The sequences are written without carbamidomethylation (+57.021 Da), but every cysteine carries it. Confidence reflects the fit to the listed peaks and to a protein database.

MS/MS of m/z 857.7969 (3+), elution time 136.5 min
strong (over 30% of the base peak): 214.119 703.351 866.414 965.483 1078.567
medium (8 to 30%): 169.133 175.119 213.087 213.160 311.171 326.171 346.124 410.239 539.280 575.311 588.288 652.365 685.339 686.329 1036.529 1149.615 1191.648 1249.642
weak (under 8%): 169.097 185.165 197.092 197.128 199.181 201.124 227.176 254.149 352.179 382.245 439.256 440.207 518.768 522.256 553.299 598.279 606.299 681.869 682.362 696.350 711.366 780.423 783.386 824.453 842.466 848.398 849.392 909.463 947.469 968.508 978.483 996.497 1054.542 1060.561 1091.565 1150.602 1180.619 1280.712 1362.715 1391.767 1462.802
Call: VNPVEIGAESLASLLIVYPW(ox)TQR, fair, 70%; else none of these, speculative, 30%
Neutral mass: 2570.369 Da
Peaks accounted for: 175.119 (y1) | 606.299 (y4) | 703.351 (y5) | 352.179 (y5²⁺) | 866.414 (y6) | 965.483 (y7) | 1078.567 (y8) | 1191.648 (y9) | 1391.767 (y11) | 1462.802 (y12) | 214.119 (b2) | 311.171 (b3) | 410.239 (b4) | 539.280 (b5) | 652.365 (b6) | 780.423 (b8) | 909.463 (b9) | 996.497 (b10) | 1180.619 (b12) | 588.288 (y4-H2O) | 685.339 (y5-H2O) | 686.329 (y5-NH3) | 848.398 (y6-H2O) | 849.392 (y6-NH3) | 947.469 (y7-H2O) | 1060.561 (y8-H2O) | 197.092 (b2-NH3) | 522.256 (b5-NH3) | 978.483 (b10-H2O) | 1091.565 (b11-H2O) | 1249.642 (b13-H2O) | 1362.715 (b14-H2O) | 382.245 (a4) | 968.508 (a10) | 169.133 (int(PV-CO)) | 185.165 (int(IV-CO)) | 197.128 (int(PV)) | 199.181 (int(LL-CO)) | 201.124 (int(SL)) | 213.160 (int(IV)) | 227.176 (int(LL)) | 326.171 (int(PVE)) | 439.256 (int(PVEI))

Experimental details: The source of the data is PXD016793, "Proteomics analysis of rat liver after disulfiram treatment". Sample organism: Rattus norvegicus. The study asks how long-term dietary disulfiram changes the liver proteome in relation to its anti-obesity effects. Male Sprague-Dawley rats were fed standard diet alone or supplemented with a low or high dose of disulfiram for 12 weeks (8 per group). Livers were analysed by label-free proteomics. The sample: strain: Sprague-Dawley; material: liver; treatment: disulfiram; dose: 100 mg/kg body weight; medium: standard diet; time: 12 weeks. The proteins had been digested by trypsin. Peptides were fragmented with HCD and the spectra were recorded on Q Exactive.